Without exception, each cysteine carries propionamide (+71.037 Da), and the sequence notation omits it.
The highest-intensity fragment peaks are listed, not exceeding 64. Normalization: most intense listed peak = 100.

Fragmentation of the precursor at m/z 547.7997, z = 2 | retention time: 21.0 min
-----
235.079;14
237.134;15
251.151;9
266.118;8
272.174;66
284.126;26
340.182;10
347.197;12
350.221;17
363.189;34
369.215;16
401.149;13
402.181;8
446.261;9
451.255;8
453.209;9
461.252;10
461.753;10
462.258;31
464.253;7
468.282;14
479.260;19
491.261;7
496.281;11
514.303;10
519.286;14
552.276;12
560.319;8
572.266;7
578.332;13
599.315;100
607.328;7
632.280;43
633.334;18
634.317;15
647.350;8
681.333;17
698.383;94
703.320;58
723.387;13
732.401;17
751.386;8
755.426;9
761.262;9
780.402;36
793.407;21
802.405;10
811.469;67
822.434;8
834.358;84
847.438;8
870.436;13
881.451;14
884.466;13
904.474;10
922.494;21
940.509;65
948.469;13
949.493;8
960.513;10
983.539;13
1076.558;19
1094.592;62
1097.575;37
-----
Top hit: GPELVHVSEK
Probability correct: 99%
PTMs: none
Theoretical neutral mass: 1093.5768 Da
Share of listed intensity explained: 47%
Bond coverage: 8 of 9
Precursor neutral mass: 1093.585 Da
Fragment ions:
b3-H2O	266.118
b3	284.126
int LVH	350.221
y3	363.189
int HVSE	453.209
y8-H2O++	461.753
y4	462.258
a5	468.282
int ELVH	479.260
b5	496.281
y9++	519.286
y5	599.315
b6	633.334
y6	698.383
b7	732.401
y7	811.469
y8-H2O	922.494
y8	940.509
b9	948.469
parent	1094.592

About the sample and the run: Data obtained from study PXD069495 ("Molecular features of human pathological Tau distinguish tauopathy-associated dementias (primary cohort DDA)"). Sample source (organism): Homo sapiens. The sample: material: cerebral cortex; clinical group: chronic traumatic encephalopathy; extract: sarkosyl-insoluble fraction. enzyme=trypsin. Instrument for these spectra: timsTOF Pro.